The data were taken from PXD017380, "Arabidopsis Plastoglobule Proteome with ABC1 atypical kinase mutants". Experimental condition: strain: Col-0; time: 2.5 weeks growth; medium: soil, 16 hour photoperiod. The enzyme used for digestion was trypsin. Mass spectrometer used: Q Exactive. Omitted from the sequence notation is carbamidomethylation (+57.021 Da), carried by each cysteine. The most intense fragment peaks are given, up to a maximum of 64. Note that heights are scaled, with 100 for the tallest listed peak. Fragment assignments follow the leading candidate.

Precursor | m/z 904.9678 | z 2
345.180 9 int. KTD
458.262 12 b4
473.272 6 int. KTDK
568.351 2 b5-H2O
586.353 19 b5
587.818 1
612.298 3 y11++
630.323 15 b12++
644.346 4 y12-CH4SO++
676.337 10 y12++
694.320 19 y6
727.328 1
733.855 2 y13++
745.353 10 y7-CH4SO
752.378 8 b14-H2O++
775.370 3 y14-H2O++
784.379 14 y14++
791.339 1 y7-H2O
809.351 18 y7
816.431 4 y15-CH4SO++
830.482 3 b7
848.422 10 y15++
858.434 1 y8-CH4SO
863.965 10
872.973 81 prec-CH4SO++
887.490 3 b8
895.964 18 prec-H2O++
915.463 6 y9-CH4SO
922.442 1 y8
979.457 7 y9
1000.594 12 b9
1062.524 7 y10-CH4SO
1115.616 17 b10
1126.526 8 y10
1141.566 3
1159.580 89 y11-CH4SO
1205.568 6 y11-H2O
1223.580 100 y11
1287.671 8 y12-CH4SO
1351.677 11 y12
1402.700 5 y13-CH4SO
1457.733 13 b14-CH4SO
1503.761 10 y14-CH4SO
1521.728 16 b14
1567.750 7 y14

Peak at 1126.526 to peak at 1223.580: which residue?
The residue matching the gap of 97.054 is proline (P), residue mass 97.053.

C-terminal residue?
Residue: arginine (R).

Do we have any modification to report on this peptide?
Yes, list deamidation on N10 and oxidation on M13.

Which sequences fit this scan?
IKTDKPFGIN(deam)GSM(ox)DLR (high)

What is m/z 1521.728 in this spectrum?
m/z 1521.728 is b14: the first 14 residues (IKTDKPFGINGSMD), charge 1+.

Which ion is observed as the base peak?
m/z 1223.580 is assigned as y11, that is, the last 11 residues (PFGINGSMDLR), charge 1+.

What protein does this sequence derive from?
Photosystem II 10 kDa polypeptide, chloroplastic (PSBR, P27202), residues 47 to 62; number of other genes with the same peptide: 1.